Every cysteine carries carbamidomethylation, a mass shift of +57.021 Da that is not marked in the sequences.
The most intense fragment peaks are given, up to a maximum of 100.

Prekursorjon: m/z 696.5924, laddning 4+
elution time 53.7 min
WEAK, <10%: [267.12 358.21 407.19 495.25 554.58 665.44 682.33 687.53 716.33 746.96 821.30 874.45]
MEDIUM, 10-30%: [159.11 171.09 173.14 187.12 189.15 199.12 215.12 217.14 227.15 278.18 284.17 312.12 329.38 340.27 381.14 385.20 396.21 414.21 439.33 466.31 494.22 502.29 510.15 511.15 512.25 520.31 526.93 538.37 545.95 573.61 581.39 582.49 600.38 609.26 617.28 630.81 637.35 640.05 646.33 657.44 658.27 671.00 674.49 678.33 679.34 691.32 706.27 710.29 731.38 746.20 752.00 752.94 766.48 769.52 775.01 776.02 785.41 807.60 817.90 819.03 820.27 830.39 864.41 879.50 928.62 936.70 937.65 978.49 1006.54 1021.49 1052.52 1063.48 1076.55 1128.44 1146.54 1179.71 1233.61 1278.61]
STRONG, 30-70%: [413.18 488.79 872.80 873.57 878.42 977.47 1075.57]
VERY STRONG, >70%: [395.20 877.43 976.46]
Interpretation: ESITVGWHEPVSNGGSAVVGYHLEMK
Estimated confidence: very high
Modifications: none; Formula: C123H187N33O39S; Calculated mass: 2782.3385 Da; Intensity explained: 40%; Cleavages seen: 14 of 25; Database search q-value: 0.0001; Organism: Homo sapiens
Peak annotations: 159.11 imm. W | 199.12 b2-H2O | 217.14 b2 | 278.18 y2 | 312.12 b3-H2O | 407.19 y3 | 413.18 b4-H2O | 414.21 b4-H2O+i | 439.33 y7(2+) | 488.79 y8(2+) | 502.29 y4-H2O or a5 | 520.31 y4 | 657.44 y5 | 658.27 y5+i | 674.49 y13(2+) | 731.38 y14(2+) | 775.01 y15(2+) | 872.80 y17(2+) | 877.43 y7 | 878.42 y7+i | 976.46 y8 | 977.47 y8+i | 1021.49 b9-H2O | 1075.57 y9 | 1076.55 y9+i | 1146.54 y10 | 1233.61 y11

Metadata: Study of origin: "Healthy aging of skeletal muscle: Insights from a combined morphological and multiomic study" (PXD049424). The analysed material came from Homo sapiens. Protein digestion was performed with trypsin. These are HCD spectra acquired on Orbitrap Fusion Lumos. Fragment tolerance: 0.5 m/z.